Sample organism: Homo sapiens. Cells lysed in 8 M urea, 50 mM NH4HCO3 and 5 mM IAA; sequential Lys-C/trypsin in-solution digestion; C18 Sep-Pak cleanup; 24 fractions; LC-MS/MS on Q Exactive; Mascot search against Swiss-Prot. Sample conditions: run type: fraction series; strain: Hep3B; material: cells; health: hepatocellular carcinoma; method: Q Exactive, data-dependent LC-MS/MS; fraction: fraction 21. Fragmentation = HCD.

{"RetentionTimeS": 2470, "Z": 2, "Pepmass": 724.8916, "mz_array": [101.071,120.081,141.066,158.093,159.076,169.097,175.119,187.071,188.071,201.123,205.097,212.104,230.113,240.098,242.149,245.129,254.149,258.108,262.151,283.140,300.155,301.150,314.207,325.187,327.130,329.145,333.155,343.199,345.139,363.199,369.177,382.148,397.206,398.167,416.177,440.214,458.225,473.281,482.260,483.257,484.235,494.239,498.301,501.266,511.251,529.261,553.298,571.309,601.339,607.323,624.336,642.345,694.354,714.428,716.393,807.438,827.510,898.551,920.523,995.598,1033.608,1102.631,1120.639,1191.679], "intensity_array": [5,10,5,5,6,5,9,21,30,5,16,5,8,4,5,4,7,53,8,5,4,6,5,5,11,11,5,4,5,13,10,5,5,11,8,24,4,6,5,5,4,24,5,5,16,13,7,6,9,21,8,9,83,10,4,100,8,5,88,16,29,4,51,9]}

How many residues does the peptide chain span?
Number of residues: 14.

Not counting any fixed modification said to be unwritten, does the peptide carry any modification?
No modifications to list.

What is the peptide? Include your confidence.
1. ADAASLLLSLMTSR (99%)

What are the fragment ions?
{"158.09": "y1-NH3", "159.08": "a2", "175.12": "y1", "187.07": "b2", "201.12": "int(SL)", "230.11": "a3", "240.10": "b3-H2O", "258.11": "b3", "262.15": "y2", "301.15": "a4", "314.21": "int(SLL)", "329.15": "b4", "343.20": "int(AASL)", "345.14": "int(DAAS)", "363.20": "y3", "398.17": "b5-H2O", "416.18": "b5", "494.24": "y4", "501.27": "a6", "511.25": "b6-H2O", "529.26": "b6", "607.32": "y5", "624.34": "b7-H2O", "642.35": "b7", "694.35": "y6", "807.44": "y7", "920.52": "y8", "1033.61": "y9", "1102.63": "y10-H2O", "1120.64": "y10", "1191.68": "y11"}

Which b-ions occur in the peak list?
b2, b3, b4, b5, b6 and b7.

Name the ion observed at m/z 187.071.
m/z 187.071 is labelled b2, which refers to the first 2 residues (AD), charge 1+.

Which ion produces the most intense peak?
m/z: 807.438 | Ion: y7 | Description: the last 7 residues (LSLMTSR), charge 1+